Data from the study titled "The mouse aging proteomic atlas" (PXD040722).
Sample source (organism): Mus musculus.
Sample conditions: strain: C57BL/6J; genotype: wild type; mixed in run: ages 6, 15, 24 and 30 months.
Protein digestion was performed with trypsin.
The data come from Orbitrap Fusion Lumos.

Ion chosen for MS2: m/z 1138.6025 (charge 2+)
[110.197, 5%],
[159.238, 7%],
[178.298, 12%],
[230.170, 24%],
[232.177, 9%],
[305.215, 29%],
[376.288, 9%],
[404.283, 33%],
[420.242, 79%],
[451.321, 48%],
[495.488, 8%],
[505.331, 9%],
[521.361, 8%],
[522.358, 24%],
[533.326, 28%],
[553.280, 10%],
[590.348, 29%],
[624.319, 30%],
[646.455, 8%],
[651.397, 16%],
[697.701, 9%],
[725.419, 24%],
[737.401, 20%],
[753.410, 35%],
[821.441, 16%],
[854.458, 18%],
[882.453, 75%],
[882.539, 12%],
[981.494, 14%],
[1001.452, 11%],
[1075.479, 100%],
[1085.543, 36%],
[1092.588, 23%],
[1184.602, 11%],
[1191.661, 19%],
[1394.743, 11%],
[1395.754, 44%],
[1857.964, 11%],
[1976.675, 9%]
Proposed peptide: [TMTpro]-DLGYEPLVSW[Dioxidation]EEAK[TMTpro]
Certainty: highly likely, 85%
Runners-up: none in contention
Mods: a TMTpro tag on the N-terminus, dioxidation on W10 and a TMTpro tag on K14
Precursor error: +1.5 ppm
Explained intensity: 57%
Bonds covered: 10 of 13
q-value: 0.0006
Precursor neutral mass: 2275.190 Da
Stretches of unproven order: P6-L7, S9-E11
Peak identities:
* 451.321 = y1
* 522.358 = y2
* 651.397 = y3
* 1085.543 = y6
* 1184.602 = y7
* 1394.743 = y9
* 420.242 = b1
* 533.326 = b2
* 590.348 = b3
* 753.410 = b4
* 882.453 = b5
* 1092.588 = b7
* 1191.661 = b8
* 981.494 = y5-NH3
* 505.331 = a2
* 725.419 = a4
* 854.458 = a5
* 305.215 = tag ion